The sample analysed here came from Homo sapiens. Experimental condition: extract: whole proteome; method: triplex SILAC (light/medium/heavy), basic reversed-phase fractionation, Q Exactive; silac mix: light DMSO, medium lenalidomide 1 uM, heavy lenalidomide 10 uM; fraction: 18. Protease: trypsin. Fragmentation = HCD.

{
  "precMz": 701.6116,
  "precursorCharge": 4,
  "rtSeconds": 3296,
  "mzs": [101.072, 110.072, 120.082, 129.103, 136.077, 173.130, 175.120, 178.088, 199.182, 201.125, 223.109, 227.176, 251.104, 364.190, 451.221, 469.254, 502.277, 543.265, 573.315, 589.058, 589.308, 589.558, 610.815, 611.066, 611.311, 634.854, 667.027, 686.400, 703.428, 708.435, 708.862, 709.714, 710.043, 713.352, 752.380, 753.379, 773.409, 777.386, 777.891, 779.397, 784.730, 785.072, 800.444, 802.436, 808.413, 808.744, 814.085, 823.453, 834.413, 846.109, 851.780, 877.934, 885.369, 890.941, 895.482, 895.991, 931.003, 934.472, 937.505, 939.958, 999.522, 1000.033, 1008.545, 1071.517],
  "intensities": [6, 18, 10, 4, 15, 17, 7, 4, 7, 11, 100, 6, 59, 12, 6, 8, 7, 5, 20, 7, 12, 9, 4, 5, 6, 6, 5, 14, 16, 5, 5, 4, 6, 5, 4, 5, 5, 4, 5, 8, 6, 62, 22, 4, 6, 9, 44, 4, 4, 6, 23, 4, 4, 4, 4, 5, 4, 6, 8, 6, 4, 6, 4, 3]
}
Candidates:
1. SYLSPEEHAHRLDIFAHNLAQAQR (prob. 0.99)
Modifications: none | Calculated mass: 2802.3950 Da | Precursor mass error: +7.9 ppm | Explained intensity: 74% | Protein's organism: Homo sapiens | Neutral mass: 2802.417 Da
Marked peaks: 175.120 = y1, 502.277 = y4, 573.315 = y5, 686.400 = y6, 800.444 = y7, 937.505 = y8, 469.254 = y8²⁺, 1008.545 = y9, 634.854 = y11²⁺, 895.482 = y15²⁺, 931.003 = y16²⁺, 999.522 = y17²⁺, 709.714 = y18³⁺, 785.072 = y20³⁺, 814.085 = y21³⁺, 610.815 = y21⁴⁺, 851.780 = y22³⁺, 251.104 = b2, 364.190 = b3, 451.221 = b4, 834.413 = b22³⁺, 223.109 = a2, 173.130 = internal LS-CO, 201.125 = internal LS, 101.072 = immonium Q, 110.072 = immonium H, 120.082 = immonium F, 136.077 = immonium Y, 611.066 = y21⁴⁺ 13C, 611.311 = y21⁴⁺ 13C2, 710.043 = y18³⁺ 13C, 895.991 = y15²⁺ 13C, 1000.033 = y17²⁺ 13C